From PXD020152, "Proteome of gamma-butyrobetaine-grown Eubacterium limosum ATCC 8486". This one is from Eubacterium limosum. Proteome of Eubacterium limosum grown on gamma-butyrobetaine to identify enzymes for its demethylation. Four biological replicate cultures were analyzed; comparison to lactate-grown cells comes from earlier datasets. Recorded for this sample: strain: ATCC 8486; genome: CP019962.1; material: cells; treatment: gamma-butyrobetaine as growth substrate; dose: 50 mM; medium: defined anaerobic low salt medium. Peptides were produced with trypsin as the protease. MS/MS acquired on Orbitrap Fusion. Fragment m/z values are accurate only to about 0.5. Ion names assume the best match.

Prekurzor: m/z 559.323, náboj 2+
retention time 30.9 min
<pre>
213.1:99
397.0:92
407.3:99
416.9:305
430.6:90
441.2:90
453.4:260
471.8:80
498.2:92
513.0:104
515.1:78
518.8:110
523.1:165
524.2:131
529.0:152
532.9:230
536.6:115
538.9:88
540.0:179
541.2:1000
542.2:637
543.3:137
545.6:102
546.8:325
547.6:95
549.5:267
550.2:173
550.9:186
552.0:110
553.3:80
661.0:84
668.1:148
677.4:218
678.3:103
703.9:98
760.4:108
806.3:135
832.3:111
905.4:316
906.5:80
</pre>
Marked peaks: 213.1 [b2], 441.2 [b4], 453.4 [y8^2], 498.2 [b5], 550.2 [parent-H2O^2], 677.4 [y6], 678.3 [y6 M+1], 806.3 [y7], 905.4 [y8], 906.5 [y8 M+1]
Leading candidate: IVVEGFLNAR
Estimated probability: 90%
Modified residues: none
Calculated mass: 1116.6291 Da
Explained intensity: 22%
Bonds covered: 4 of 9
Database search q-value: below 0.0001
Residues the ladder does not order: I1-V2, F6-R10